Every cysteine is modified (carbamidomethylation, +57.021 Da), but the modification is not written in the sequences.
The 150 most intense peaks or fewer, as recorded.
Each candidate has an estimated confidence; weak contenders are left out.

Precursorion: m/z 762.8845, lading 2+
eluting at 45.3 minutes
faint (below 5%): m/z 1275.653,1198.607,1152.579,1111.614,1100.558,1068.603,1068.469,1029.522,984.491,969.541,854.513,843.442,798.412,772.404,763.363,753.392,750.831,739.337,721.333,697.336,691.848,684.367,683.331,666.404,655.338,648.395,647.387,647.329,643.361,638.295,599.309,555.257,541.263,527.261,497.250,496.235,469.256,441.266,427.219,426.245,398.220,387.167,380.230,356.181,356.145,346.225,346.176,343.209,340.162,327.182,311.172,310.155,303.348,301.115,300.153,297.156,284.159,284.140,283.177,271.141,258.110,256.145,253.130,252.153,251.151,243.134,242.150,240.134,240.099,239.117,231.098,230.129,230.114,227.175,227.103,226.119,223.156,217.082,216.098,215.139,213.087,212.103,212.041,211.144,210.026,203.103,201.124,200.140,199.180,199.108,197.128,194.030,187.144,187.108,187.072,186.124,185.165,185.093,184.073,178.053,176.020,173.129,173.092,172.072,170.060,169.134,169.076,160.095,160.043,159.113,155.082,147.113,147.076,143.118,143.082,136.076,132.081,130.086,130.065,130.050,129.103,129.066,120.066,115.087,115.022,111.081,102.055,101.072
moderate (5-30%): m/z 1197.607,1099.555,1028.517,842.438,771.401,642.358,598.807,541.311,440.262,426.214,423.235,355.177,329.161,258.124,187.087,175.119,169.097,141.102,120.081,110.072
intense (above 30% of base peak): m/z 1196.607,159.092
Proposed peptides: {"AAWPAWAETTPPAR": 0.99}
Elemental formula: C71H101N19O19
Theoretical neutral mass: 1523.7521 Da
Intensity explained: 72%
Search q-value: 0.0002
Measured neutral mass: 1523.754 Da
Order not fixed by the main ion series: P12-A13
Matched peaks:
102.06: imm. E
115.09: a2+
141.10: internal PA-CO
143.08: b2+
159.09: imm. W
160.10: imm. W 13C
169.10: internal PA
175.12: y1+
185.09: internal TT-H2O
199.11: internal TP
203.10: internal TT
213.09: internal ET-H2O
230.13: internal AW-CO
231.10: internal ET
256.15: internal WP-CO
258.12: internal AW
284.14: internal WP
300.15: internal TTP
329.16: b3+
343.21: y3+
355.18: internal AWP
356.18: internal AWP 13C
387.17: internal WAE
398.22: a4+
423.24: y4-NH3+
426.21: b4+
427.22: b4+ 13C
440.26: y4+
441.27: y4+ 13C
469.26: a5+
497.25: b5+
541.31: y5+
555.26: internal PAWAE
598.81: y11++
599.31: y11++ 13C
642.36: y6+
643.36: y6+ 13C
655.34: a6+
683.33: b6+
691.85: y12++
753.39: y7-H2O+
771.40: y7+
772.40: y7+ 13C
842.44: y8+
843.44: y8+ 13C
1028.52: y9+
1029.52: y9+ 13C
1099.56: y10+
1100.56: y10+ 13C
1196.61: y11+
1197.61: y11+ 13C
1198.61: y11+ 13C2

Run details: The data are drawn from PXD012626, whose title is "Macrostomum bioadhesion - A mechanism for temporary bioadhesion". Species sampled: Macrostomum lignano. Experimental condition: strain: DV1; material: tail tissue; extract: deglycosylated. Enzymatic digestion was performed using trypsin. Mass spectrometer Q Exactive, fragmentation HCD.